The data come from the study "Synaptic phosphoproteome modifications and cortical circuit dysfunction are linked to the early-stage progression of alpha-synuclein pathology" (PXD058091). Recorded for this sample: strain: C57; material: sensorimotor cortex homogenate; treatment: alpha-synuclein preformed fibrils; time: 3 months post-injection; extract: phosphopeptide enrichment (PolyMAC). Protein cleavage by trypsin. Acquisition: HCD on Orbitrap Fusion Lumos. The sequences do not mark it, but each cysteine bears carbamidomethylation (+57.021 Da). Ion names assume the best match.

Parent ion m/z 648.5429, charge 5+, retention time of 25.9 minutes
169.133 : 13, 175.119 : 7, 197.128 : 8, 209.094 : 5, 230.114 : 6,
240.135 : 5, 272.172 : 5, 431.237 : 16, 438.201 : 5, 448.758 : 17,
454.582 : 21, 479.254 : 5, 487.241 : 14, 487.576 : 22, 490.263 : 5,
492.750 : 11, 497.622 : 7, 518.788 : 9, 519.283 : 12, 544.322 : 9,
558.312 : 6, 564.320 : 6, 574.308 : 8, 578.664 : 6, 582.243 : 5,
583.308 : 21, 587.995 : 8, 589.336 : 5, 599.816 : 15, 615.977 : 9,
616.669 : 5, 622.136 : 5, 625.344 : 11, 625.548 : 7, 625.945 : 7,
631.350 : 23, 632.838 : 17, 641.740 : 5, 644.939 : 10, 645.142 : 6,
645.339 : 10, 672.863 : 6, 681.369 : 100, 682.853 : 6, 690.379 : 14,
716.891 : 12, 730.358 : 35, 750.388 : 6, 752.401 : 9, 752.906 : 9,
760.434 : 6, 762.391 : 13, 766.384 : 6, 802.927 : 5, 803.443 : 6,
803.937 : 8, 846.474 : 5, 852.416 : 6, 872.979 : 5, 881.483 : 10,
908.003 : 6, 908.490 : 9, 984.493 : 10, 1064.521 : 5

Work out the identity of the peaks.
175.119 y1+ +R, 272.172 y2+ +P, 448.758 y7++, 730.358 y12++, 487.241 y12+++, 599.816 b11++, 852.416 b24+++, 518.788 y9-H3PO4++, 583.308 y10-H3PO4++, 632.838 y11-H3PO4++, 716.891 y13-H3PO4++, 752.401 y14-H3PO4++, 802.927 y15-H3PO4++, 908.003 y17-H3PO4++, 209.094 b2-H2O+, 438.201 b4-H2O+, 750.388 b7-H2O+, 984.493 b9-H2O+, 492.750 b9-H2O++, 881.483 b17-H2O++, 644.939 parent-H2O^5, 645.142 parent-NH3^5, 169.133 int(PV-CO), 197.128 int(PV), 230.114 int(TQ), 240.135 int(AAP), 625.344 int(PDRKQ), 487.576 y12+++ 13C, 645.339 parent-NH3^5 13C, 752.906 y14-H3PO4++ 13C

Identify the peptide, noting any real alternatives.
1. EPTQKPSPHPVKPLTAAPVEAS[Phospho]PDRKQPR (confidence 98%)